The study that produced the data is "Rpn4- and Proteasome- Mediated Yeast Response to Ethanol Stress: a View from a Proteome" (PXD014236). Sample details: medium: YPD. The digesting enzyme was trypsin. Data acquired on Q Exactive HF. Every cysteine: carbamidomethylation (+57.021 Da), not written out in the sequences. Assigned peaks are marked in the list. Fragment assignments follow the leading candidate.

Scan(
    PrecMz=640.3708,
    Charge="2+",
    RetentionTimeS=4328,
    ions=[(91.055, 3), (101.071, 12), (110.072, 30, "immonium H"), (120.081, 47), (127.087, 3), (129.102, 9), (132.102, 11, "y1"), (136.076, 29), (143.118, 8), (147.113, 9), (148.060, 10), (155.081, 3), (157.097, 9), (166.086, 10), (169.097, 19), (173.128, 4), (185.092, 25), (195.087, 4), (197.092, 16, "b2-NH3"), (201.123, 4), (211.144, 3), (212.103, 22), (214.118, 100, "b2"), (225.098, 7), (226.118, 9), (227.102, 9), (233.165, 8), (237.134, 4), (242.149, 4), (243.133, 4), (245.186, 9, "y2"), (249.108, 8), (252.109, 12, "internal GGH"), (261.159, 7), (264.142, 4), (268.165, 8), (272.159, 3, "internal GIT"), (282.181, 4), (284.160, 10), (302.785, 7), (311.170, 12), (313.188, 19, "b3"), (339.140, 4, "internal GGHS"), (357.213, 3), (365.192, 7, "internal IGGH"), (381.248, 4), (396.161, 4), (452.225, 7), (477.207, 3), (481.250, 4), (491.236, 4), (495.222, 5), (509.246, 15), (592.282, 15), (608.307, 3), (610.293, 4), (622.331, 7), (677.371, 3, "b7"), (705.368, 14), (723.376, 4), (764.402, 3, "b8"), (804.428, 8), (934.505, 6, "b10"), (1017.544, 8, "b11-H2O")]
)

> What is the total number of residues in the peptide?
Number of residues: 13.

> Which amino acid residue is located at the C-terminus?
That is leucine or isoleucine (L/I).

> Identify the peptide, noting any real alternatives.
{"VNVIGGHSGITII": 0.99}

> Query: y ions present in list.
y1 and y2.

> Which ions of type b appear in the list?
b2, b3, b7, b8 and b10.

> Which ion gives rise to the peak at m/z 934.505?
mz=934.505; ion=b10; description=the first 10 residues (VNVIGGHSGI), charge 1+